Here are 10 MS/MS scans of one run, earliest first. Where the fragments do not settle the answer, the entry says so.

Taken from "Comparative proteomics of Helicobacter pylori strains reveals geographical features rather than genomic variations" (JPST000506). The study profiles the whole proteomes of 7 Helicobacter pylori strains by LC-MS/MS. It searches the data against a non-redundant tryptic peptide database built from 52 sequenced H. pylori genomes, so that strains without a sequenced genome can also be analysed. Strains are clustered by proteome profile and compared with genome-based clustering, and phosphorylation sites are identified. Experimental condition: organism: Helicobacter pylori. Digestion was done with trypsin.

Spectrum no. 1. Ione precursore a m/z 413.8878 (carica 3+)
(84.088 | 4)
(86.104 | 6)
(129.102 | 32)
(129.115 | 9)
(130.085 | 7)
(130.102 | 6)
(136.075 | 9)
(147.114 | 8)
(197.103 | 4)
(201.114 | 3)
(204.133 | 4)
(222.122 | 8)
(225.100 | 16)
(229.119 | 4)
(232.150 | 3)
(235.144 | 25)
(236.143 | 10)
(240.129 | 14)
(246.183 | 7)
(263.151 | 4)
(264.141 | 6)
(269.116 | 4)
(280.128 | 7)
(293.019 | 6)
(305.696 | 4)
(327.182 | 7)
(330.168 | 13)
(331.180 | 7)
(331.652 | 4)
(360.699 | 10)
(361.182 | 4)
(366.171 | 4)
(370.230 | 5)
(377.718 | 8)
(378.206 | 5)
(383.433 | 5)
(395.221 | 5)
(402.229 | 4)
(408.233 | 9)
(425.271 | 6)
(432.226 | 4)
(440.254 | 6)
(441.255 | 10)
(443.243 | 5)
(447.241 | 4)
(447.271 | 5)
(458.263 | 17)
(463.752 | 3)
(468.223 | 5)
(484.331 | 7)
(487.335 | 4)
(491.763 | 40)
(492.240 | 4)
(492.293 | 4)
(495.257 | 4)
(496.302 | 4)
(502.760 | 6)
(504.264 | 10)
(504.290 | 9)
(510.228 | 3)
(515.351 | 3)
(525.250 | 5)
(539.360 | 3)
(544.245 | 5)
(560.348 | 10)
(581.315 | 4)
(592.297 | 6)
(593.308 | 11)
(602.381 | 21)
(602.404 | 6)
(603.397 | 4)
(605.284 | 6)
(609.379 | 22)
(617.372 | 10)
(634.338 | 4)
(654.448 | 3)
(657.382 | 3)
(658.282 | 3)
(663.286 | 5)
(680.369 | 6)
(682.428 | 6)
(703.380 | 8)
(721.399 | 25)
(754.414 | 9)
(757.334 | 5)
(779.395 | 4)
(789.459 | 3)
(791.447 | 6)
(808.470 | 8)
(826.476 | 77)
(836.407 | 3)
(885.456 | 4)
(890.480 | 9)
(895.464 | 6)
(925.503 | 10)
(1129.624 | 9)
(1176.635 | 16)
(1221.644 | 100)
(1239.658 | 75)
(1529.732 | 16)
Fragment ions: 147.114 -> y1; 246.183 -> y2; 447.271 -> y4; 560.348 -> y5; 754.414 -> y6; 377.718 -> y6(2+); 885.456 -> y7; 443.243 -> y7(2+); 491.763 -> y8(2+); 129.102 -> y1-18; 130.085 -> y1-17; 240.129 -> b2-18; 468.223 -> b4-18; 663.286 -> b5-17; 331.652 -> b5-18(2+); 432.226 -> b7-17(2+); 1239.658 -> prec
Call: EKPMH[Carbamidomethyl]ISNVK
Certainty: long shot, 30%
Observed mass: 1238.642 Da

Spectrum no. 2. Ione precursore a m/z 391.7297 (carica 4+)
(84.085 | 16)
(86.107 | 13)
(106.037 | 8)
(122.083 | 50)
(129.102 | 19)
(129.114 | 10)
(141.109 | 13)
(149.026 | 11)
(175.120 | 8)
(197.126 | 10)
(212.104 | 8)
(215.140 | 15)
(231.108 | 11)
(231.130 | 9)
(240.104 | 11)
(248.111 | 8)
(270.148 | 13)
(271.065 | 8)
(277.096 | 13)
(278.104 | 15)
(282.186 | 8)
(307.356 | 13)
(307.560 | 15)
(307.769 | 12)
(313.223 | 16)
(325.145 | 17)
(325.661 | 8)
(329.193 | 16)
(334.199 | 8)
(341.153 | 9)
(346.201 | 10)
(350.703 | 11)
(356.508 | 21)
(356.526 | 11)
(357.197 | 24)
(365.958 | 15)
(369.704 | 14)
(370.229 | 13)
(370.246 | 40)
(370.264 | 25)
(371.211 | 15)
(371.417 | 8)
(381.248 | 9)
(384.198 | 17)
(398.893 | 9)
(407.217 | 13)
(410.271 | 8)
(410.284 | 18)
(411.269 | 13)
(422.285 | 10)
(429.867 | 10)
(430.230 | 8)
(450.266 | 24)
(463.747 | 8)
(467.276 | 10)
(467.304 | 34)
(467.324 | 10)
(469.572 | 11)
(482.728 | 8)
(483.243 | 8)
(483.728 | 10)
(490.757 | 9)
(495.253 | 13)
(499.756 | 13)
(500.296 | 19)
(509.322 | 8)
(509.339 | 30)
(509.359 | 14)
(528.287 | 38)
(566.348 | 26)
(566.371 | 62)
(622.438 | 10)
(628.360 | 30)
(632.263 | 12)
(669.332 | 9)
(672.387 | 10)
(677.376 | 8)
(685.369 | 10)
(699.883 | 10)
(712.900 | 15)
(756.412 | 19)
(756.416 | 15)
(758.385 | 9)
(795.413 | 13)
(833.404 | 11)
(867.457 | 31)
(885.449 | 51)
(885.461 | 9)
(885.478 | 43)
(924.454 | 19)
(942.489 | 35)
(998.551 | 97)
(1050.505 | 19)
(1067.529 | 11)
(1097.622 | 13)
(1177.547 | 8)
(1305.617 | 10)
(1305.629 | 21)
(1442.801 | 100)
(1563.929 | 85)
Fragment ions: 175.120 -> y1; 628.360 -> y5; 756.412 -> y6; 885.449 -> y7; 998.551 -> y8; 499.756 -> y8(2+); 1097.622 -> y9; 398.893 -> y10(3+); 370.246 -> b3; 467.304 -> b4; 566.371 -> b5; 369.704 -> y6-18(2+); 867.457 -> y7-18; 490.757 -> y8-18(2+); 282.186 -> b2-17; 450.266 -> b4-17; 381.248 -> int(IAPV); 129.114 -> immonium R
Call: [Carbamidomethyl]-KIAPVIEQTSHKR
Certainty: long shot, 15%
Next best: KIAPVIEQTSH[Carbamidomethyl]KR, long shot, 15%; KIAPVIE[Carbamidomethyl]QTSHKR, long shot, 5%; K[Carbamidomethyl]IAPVIEQTSHKR, long shot, 5%
These differ only in where the modification sits.
Observed mass: 1562.890 Da

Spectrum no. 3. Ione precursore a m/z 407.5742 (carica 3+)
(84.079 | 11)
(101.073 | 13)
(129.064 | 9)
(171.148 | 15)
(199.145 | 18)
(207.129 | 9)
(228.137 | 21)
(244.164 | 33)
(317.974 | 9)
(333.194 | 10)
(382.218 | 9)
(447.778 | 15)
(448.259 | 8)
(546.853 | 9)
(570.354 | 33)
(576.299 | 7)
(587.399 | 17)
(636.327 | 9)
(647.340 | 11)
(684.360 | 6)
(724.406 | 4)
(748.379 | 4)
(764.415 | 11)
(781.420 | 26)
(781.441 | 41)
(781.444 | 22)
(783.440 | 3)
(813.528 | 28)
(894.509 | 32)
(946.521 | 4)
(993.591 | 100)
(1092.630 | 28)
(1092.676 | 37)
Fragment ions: 684.360 -> y6; 781.441 -> y7; 894.509 -> y8; 447.778 -> y8(2+); 993.591 -> y9; 1092.630 -> y10; 546.853 -> y10(2+); 129.064 -> b2; 228.137 -> b3; 946.521 -> b10; 764.415 -> y7-17; 382.218 -> y7-18(2+); 101.073 -> a2; 171.148 -> int(VV-28); 199.145 -> int(VV); 84.079 -> immonium K-17
Call: GAVVLPH[Carbamidomethyl]GTGKK
Certainty: toss-up, 40%
Next best: GAVVLPHGTGK[Carbamidomethyl]K, long shot, 15%; GAVVLPHGTGKK[Carbamidomethyl], long shot, 5%
These differ only in where the modification sits.
Observed mass: 1219.701 Da

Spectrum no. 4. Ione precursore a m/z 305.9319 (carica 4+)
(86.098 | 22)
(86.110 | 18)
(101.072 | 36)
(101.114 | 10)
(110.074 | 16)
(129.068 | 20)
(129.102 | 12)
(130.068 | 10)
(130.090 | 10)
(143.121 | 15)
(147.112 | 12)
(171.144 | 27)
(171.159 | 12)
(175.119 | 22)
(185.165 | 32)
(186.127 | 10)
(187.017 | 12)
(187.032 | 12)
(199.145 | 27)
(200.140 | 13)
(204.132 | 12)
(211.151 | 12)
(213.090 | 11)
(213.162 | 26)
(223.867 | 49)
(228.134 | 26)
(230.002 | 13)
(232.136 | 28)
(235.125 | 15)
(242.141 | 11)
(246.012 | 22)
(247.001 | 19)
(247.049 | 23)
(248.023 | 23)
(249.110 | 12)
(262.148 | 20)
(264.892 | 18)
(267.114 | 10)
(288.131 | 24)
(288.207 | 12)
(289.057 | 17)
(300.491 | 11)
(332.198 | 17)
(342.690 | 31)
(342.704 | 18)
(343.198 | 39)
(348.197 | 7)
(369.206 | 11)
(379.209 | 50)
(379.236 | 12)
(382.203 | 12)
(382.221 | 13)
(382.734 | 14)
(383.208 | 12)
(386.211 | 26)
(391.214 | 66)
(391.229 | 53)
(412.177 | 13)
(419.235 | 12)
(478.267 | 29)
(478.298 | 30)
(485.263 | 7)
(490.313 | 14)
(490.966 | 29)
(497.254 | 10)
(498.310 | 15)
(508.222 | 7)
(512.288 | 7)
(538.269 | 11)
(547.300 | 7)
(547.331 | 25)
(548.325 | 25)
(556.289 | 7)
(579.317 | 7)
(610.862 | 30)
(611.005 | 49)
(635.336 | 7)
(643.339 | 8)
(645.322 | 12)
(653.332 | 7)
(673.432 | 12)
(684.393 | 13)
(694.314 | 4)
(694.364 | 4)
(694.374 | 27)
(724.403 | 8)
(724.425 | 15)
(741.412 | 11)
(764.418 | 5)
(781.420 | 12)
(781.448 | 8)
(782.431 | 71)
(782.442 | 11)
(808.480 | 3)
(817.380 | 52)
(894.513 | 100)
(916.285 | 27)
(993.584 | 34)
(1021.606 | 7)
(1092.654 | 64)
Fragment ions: 147.112 -> y1; 490.313 -> y4; 547.331 -> y5; 684.393 -> y6; 342.690 -> y6(2+); 781.420 -> y7; 391.214 -> y7(2+); 894.513 -> y8; 993.584 -> y9; 1092.654 -> y10; 129.068 -> b2; 228.134 -> b3; 129.102 -> y1-18; 130.090 -> y1-17; 764.418 -> y7-17; 382.221 -> y7-18(2+); 101.072 -> a2; 200.140 -> a3; 610.862 -> prec(2+); 348.197 -> int(LPH); 86.098 -> immonium L/I
Call: GAVVLPHGTGK[Carbamidomethyl]K
Certainty: toss-up, 45%
Next best: GAVVLPH[Carbamidomethyl]GTGKK, long shot, 30%
These differ only in where the modification sits.
Observed mass: 1219.698 Da

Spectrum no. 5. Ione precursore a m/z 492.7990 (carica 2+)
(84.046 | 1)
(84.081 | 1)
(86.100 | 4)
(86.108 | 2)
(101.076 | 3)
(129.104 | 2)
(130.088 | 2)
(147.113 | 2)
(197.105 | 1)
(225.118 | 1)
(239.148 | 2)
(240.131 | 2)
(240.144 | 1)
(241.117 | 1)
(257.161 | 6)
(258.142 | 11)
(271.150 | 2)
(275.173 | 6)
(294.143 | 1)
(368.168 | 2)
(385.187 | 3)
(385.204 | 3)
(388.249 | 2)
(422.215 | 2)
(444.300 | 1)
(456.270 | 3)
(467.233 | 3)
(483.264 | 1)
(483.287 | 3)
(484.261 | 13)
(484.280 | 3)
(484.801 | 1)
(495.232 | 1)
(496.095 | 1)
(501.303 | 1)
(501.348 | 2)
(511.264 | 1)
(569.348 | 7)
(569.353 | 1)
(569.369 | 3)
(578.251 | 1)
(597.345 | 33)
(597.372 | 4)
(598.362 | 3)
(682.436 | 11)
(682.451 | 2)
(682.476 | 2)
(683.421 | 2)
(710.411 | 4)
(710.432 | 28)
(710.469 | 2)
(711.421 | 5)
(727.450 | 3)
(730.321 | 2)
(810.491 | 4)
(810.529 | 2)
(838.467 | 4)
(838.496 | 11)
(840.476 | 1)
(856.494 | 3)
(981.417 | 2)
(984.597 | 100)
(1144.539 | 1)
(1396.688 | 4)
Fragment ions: 147.113 -> y1; 275.173 -> y2; 388.249 -> y3; 501.348 -> y4; 271.150 -> b2; 385.187 -> b3; 484.261 -> b4; 597.345 -> b5; 710.432 -> b6; 838.496 -> b7; 129.104 -> y1-18; 130.088 -> y1-17; 257.161 -> y2-18; 258.142 -> y2-17; 368.168 -> b3-17; 467.233 -> b4-17; 456.270 -> a4; 569.353 -> a5; 682.436 -> a6; 810.491 -> a7; 484.280 -> prec-17(2+); 984.597 -> prec; 84.046 -> immonium Q-17; 84.081 -> immonium K-17
Call: [Carbamidomethyl]-GRNVLIQK
Certainty: likely, 65%
Observed mass: 983.583 Da

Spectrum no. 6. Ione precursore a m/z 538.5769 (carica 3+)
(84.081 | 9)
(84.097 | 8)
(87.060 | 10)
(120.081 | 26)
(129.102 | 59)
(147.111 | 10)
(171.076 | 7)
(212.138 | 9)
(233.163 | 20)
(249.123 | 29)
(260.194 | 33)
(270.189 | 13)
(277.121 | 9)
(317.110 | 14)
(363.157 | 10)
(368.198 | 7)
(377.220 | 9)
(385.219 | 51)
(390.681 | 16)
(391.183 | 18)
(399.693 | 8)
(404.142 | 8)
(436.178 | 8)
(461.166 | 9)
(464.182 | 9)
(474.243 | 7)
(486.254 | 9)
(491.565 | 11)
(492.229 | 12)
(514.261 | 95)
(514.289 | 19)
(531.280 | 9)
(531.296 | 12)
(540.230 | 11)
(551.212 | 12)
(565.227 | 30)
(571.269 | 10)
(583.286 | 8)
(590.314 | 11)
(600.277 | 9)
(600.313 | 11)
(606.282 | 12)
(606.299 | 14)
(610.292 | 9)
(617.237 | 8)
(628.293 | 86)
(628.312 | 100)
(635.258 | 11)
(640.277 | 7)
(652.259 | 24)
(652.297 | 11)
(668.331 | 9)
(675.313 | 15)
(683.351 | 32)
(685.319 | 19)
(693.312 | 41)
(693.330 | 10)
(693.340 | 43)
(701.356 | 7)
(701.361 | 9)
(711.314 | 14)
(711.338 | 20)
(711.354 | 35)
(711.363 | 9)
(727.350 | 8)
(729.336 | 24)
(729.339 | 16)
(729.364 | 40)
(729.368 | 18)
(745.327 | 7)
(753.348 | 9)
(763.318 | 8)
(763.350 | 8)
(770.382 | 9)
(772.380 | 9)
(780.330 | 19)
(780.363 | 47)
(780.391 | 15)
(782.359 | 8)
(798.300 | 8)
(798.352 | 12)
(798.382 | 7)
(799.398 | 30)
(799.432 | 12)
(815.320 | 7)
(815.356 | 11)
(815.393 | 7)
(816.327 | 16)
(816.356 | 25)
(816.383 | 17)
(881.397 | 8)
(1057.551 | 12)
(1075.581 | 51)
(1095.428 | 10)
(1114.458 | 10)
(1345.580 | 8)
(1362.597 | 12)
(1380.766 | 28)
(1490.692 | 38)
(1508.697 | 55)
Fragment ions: 147.111 -> y1; 711.314 -> y5; 798.352 -> y6; 729.336 -> y12(2+); 270.189 -> b2; 385.219 -> b3; 514.261 -> b4; 628.312 -> b5; 729.364 -> b6; 816.383 -> b7; 640.277 -> b11(2+); 129.102 -> y1-18; 693.312 -> y5-18; 780.330 -> y6-18; 390.681 -> y6-18(2+); 368.198 -> b3-17; 249.123 -> b4-17(2+); 610.292 -> b5-18; 711.338 -> b6-18; 798.382 -> b7-18; 399.693 -> b7-18(2+); 1114.458 -> b10-18; 600.313 -> a5; 701.356 -> a6; 317.110 -> int(SDN); 404.142 -> int(SSDN); 464.182 -> int(SDNF); 84.081 -> immonium K-17; 120.081 -> immonium F
Call: RLDENTSSDNFM[Carbamidomethyl]K
Certainty: likely, 65%
Next best: RLDENTSSD[Carbamidomethyl]NFMK, long shot, 10%
These differ only in where the modification sits.
Observed mass: 1612.709 Da

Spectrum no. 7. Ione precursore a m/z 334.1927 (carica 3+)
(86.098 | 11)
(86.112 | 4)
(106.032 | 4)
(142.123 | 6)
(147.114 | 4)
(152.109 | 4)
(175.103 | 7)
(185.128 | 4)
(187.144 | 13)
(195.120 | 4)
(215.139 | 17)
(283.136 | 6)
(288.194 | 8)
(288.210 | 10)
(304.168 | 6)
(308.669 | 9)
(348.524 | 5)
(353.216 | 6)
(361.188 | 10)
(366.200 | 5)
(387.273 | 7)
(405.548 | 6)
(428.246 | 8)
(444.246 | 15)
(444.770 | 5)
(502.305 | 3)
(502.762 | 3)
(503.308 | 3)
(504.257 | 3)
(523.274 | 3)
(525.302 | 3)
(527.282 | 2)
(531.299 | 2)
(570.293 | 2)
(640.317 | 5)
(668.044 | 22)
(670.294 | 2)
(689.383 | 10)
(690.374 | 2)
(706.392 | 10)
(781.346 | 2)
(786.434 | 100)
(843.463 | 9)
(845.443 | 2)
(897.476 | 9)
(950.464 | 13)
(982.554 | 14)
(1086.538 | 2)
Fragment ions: 147.114 -> y1; 689.383 -> y5; 786.434 -> y6; 444.246 -> y7(2+); 215.139 -> b2; 187.144 -> a2; 428.246 -> int(K[Carbamidomethyl]EL); 525.302 -> int(PK[Carbamidomethyl]EL); 86.098 -> immonium L/I; 690.374 -> y5 M+1
Call: LTPK[Carbamidomethyl]ELDK
Certainty: toss-up, 60%
Next best: LTPKE[Carbamidomethyl]LDK, long shot, 5%; LTPKELD[Carbamidomethyl]K, long shot, 5%
These differ only in where the modification sits.
Observed mass: 999.556 Da

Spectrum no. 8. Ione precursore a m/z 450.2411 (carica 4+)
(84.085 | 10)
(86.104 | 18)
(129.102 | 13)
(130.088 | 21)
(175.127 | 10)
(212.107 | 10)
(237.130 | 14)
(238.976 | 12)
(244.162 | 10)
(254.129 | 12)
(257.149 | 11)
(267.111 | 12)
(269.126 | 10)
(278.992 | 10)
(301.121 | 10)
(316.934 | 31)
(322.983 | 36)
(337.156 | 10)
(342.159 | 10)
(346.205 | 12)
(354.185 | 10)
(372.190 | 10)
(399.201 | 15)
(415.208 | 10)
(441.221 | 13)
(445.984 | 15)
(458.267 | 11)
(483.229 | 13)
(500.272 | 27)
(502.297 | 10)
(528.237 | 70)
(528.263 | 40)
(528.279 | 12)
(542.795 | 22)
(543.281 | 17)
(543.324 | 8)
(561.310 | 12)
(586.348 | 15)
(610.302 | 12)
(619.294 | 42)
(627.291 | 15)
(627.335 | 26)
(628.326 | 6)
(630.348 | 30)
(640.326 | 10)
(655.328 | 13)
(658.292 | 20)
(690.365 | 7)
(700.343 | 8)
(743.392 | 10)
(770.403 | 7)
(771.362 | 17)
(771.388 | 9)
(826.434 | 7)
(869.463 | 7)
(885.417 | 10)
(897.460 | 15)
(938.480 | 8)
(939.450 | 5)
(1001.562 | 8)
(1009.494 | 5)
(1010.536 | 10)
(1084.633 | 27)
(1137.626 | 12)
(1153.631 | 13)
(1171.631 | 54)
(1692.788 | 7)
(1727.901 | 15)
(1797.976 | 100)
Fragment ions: 346.205 -> y3; 1084.633 -> y10; 542.795 -> y10(2+); 1171.631 -> y11; 399.201 -> b3; 528.263 -> b4; 627.335 -> b5; 771.362 -> b7; 885.417 -> b9; 826.434 -> b15(2+); 129.102 -> y1-18; 130.088 -> y1-17; 1010.536 -> y9-17; 1153.631 -> y11-18; 610.302 -> b5-17; 445.984 -> prec-17(4+); 483.229 -> int(PWAQ)
Call: [Carbamidomethyl]-NRAEVSGGGRKPWAQK
Certainty: toss-up, 45%
Next best: NRAE[Carbamidomethyl]VSGGGRKPWAQK, long shot, 20%
These differ only in where the modification sits.
Observed mass: 1796.935 Da

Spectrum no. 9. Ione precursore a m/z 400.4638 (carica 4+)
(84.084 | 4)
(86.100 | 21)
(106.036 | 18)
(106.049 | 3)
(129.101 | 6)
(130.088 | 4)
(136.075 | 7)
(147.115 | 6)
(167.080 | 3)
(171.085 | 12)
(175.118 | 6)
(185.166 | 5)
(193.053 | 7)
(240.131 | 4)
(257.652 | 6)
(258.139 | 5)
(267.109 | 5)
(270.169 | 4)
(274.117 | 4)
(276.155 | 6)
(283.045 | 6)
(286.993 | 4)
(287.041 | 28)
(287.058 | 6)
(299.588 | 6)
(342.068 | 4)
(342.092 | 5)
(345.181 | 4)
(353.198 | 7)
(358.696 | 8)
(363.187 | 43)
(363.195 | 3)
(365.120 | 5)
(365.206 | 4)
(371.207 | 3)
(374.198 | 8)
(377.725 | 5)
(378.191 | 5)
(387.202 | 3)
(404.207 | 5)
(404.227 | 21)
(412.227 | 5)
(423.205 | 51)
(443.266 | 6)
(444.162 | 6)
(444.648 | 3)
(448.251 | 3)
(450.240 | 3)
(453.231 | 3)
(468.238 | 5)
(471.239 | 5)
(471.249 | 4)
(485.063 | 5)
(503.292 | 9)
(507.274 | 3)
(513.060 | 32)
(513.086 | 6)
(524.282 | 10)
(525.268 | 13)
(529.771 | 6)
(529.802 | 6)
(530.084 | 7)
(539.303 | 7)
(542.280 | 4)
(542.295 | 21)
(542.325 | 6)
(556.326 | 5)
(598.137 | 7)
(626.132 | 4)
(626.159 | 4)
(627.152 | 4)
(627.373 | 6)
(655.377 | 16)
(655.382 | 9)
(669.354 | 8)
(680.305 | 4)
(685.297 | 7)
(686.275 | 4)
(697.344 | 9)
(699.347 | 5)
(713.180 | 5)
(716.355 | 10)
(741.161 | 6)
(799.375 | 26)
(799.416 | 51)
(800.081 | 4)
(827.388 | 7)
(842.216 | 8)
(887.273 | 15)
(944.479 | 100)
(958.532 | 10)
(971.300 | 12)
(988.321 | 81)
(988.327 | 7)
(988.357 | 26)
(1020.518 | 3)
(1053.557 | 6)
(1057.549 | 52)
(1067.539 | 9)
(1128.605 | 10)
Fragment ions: 175.118 -> y1; 556.326 -> y4; 716.355 -> y5; 358.696 -> y5(2+); 423.205 -> y6(2+); 944.479 -> y7; 1057.549 -> y8; 353.198 -> y8(3+); 1128.605 -> y9; 374.198 -> b3; 471.249 -> b4; 542.295 -> b5; 655.377 -> b6; 377.725 -> b7(2+); 539.303 -> y4-17; 699.347 -> y5-17; 827.388 -> y6-18; 453.231 -> b4-18; 524.282 -> b5-18; 525.268 -> b5-17; 443.266 -> a4; 627.373 -> a6
Call: [Carbamidomethyl]-TKSPALVEC[Carbamidomethyl]PQRR
Certainty: likely, 65%
Next best: TK[Carbamidomethyl]SPALVEC[Carbamidomethyl]PQRR, long shot, 5%
These differ only in where the modification sits.
Observed mass: 1597.826 Da

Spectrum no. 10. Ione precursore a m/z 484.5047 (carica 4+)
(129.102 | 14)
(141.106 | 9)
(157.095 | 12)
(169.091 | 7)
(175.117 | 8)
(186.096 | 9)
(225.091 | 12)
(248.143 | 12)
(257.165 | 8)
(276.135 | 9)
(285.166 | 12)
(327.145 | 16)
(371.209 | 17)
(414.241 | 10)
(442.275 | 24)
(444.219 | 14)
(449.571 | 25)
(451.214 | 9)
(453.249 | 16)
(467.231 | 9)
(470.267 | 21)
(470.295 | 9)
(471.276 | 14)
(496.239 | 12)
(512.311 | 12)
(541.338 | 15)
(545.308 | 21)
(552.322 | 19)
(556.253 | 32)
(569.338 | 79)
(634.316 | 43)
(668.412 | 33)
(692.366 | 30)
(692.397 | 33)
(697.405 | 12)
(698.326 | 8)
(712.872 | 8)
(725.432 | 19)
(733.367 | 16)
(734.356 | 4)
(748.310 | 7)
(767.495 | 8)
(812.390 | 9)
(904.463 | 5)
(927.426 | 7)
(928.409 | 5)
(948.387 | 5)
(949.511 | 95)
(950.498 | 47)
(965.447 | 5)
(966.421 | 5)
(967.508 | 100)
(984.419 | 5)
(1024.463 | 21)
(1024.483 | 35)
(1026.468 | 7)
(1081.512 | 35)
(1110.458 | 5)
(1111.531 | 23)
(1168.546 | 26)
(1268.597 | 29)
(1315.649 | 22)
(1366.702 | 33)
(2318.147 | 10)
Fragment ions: 812.390 -> y7; 927.426 -> y8; 1024.483 -> y9; 1111.531 -> y10; 556.253 -> y10(2+); 634.316 -> y12(2+); 1366.702 -> y13; 733.367 -> y14(2+); 371.209 -> b3; 470.267 -> b4; 569.338 -> b5; 285.166 -> b5(2+); 668.412 -> b6; 725.432 -> b7; 129.102 -> y1-18; 257.165 -> y2-18; 453.249 -> b4-17; 552.322 -> b5-17; 442.275 -> a4; 541.338 -> a5; 471.276 -> b4 M+1
Call: [Carbamidomethyl]-KNAVVVGVSPDNAQSHQK
Certainty: toss-up, 40%
Next best: K[Carbamidomethyl]NAVVVGVSPDNAQSHQK, long shot, 20%
These differ only in where the modification sits.
Observed mass: 1933.990 Da